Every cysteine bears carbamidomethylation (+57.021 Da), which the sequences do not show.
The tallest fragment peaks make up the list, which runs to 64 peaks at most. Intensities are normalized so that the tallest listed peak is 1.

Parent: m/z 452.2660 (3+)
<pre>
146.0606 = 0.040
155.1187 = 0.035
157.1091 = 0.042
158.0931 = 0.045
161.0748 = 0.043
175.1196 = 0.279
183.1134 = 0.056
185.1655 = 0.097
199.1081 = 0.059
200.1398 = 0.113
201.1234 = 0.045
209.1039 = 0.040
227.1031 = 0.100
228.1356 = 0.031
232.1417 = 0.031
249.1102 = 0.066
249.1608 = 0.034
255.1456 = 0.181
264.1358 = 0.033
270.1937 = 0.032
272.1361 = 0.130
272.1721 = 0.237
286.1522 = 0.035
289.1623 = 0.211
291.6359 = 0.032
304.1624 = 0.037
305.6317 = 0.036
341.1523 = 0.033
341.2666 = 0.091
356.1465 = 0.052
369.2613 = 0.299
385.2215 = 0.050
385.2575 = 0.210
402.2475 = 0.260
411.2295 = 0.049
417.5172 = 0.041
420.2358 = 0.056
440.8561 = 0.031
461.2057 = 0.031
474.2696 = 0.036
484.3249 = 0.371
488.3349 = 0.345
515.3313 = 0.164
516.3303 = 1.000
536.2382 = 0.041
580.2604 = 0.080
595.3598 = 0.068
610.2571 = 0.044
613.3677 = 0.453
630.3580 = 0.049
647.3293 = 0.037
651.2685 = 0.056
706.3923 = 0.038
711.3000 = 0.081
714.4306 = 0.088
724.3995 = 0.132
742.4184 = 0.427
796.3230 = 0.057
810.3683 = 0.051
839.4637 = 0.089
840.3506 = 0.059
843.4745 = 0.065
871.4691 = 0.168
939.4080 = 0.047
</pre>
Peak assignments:
- y1-H2O, 157.11
- y1-NH3, 158.09
- y1, 175.12
- int. PE-CO, 199.11
- int. PE, 227.10
- y2-NH3, 255.15
- b2, 270.19
- y2, 272.17
- a3, 341.27
- int. PEE, 356.15
- b3, 369.26
- y3, 385.26
- y7-H2O^2+, 411.23
- y7^2+, 420.24
- y4, 484.32
- a4, 488.33
- b4, 516.33
- y5, 613.37
- y6-H2O, 724.40
- y7, 839.46
- a7, 843.47
- b7, 871.47
Possible identities:
1) RLVFPEEVLPR (prob. 99%)
Modified residues: none | Molecular formula: C63H103N17O16 | Monoisotopic mass: 1353.7769 Da | Precursor error: -0.5 ppm | Share of listed intensity explained: 59% | Backbone bonds with an ion: 8 of 10 | Source protein: Photosystem II D2 protein (psbD, P06007) | Precursor neutral mass: 1353.776 Da | Specificity: one end was not made by the enzyme

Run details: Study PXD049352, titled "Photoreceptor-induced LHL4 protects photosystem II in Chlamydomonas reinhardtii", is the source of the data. Sample source (organism): Chlamydomonas reinhardtii. The proteins underwent trypsin digestion. Instrument for these spectra: Orbitrap Exploris 480.